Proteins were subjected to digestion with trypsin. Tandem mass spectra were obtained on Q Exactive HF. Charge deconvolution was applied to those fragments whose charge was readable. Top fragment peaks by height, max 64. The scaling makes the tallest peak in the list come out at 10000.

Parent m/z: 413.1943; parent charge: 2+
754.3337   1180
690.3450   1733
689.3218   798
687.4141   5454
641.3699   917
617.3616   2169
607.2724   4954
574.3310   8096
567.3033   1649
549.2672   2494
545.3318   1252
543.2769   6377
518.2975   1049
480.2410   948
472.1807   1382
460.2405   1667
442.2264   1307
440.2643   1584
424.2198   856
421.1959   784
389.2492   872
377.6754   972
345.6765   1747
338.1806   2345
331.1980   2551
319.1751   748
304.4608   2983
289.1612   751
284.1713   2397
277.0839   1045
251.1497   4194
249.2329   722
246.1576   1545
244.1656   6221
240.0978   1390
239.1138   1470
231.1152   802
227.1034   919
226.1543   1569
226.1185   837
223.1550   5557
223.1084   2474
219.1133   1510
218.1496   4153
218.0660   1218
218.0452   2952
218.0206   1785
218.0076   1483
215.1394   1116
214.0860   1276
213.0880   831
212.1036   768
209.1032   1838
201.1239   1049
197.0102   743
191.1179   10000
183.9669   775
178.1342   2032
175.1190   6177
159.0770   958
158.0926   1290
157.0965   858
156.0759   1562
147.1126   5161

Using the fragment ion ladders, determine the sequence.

A neutral mass of 824.374 Da follows from the precursor at m/z 413.1943 with charge 2+.

The y ladder begins at 19.018 (water plus a proton) and is read from the C-terminus:
y1 147.1126: +128.0948 = K
y2 244.1656: +97.0530 = P
y3 331.1980: +87.0324 = S
y4 460.2405: +129.0425 = E
y5 607.2724: +147.0319 = M(+15.99)
Gap from the last y ion to MH+: 218.11 = a gap consistent with A + F

The steps fix [218.11 Da]M[Oxidation]ESPK, where a mass stands for residues that they leave open.

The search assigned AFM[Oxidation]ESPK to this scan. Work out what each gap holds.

- AF: calculated 218.106, observed 218.11
Whole peptide: calculated 824.374 Da, measured 824.374.

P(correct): 0.99
Matched peaks:
147.1126,y1
191.1179,a2
219.1133,b2
226.1543,y2-H2O
244.1656,y2
331.1980,y3
345.6765,y6-CH4SO 2+
377.6754,y6 2+
442.2264,y4-H2O
460.2405,y4
543.2769,y5-CH4SO
607.2724,y5
690.3450,y6-CH4SO